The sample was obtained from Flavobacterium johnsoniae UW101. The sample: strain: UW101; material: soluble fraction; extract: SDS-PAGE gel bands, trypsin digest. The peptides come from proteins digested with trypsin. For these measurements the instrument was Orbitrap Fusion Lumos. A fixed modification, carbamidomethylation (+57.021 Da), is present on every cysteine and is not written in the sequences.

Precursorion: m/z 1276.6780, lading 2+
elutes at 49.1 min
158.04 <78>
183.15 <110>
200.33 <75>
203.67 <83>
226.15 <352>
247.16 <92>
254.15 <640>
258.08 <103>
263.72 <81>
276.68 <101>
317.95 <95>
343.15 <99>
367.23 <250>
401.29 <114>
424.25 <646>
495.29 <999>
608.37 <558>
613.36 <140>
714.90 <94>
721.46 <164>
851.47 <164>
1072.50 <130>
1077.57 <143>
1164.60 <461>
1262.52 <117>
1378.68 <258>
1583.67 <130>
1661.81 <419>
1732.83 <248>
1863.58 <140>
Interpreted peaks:
  226.15 a2
  254.15 b2
  367.23 b3
  401.29 y3
  424.25 b4
  495.29 b5
  608.37 b6
  613.36 y5
  721.46 b7
  851.47 y7
  1077.57 y9
  1164.60 y10
  1378.68 y12
  1661.81 y15
  1732.83 y16
ID: [Delta:H(2)C(2)]-NIIGALLVAPADVDSPEHTPDIIR
Probability correct: 90%
Theoretical neutral mass: 2551.3646 Da; Mass error: -9.1 ppm; Matched intensity: 78%; Source protein: Alpha/beta hydrolase (Fjoh_2197, A5FHV2); Location: 84-107; Protein's organism: Flavobacterium johnsoniae; Observed mass: 2551.341 Da